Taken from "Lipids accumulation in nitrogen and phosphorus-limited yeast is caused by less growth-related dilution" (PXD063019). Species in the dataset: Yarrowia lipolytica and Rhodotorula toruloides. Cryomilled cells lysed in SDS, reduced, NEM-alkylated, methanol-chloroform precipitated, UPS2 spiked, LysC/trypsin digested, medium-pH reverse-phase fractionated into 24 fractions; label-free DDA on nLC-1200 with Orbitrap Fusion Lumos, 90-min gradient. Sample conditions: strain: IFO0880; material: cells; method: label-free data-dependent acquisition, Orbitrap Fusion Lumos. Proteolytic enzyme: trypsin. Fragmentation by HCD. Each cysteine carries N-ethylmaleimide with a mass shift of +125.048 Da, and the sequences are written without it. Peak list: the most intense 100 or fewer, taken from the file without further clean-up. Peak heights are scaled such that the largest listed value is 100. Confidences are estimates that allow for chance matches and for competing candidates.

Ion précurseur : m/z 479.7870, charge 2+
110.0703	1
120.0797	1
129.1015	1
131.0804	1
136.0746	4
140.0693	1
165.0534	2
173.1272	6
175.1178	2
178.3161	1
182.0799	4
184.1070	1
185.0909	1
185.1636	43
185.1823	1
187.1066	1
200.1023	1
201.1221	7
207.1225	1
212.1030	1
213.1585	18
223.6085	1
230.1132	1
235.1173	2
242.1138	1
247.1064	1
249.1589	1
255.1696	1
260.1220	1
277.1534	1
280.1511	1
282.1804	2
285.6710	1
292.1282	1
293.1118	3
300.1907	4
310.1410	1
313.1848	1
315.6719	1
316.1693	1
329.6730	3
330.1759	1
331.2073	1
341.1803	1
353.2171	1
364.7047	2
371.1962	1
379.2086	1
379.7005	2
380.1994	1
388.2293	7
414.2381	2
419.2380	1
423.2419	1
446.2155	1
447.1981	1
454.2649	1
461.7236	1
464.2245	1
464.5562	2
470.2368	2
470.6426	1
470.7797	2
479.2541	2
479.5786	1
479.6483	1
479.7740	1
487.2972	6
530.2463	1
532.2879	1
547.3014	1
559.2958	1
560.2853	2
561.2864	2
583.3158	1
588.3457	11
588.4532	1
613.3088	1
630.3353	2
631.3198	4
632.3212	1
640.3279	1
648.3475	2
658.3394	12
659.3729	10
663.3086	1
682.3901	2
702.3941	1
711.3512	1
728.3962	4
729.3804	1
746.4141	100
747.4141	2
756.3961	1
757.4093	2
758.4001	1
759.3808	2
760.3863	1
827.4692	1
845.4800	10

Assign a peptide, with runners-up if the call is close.
IVSATVGGVR, 0.99

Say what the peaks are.
175.12 [y1], 331.21 [y3], 388.23 [y4], 487.30 [y5], 588.35 [y6], 746.41 [y8], 845.48 [y9], 423.24 [y9(2+)], 213.16 [b2], 300.19 [b3], 285.67 [y6-H2O(2+)], 728.40 [y8-H2O], 729.38 [y8-NH3], 364.70 [y8-H2O(2+)], 827.47 [y9-H2O], 414.24 [y9-H2O(2+)], 282.18 [b3-H2O], 353.22 [b4-H2O], 454.26 [b5-H2O], 185.16 [a2], 470.78 [prec-H2O(2+)], 173.13 [int TV-CO], 187.11 [int VS], 201.12 [int TV], 242.11 [int SAT-H2O], 260.12 [int SAT], 313.18 [int VGGV], 747.41 [y8 isotope]

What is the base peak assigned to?
m/z 746.4141, ion y8, the last 8 residues (SATVGGVR), charge 1+.

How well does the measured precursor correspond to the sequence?
The m/z calculates to 479.7876, so the error is -1.3 ppm.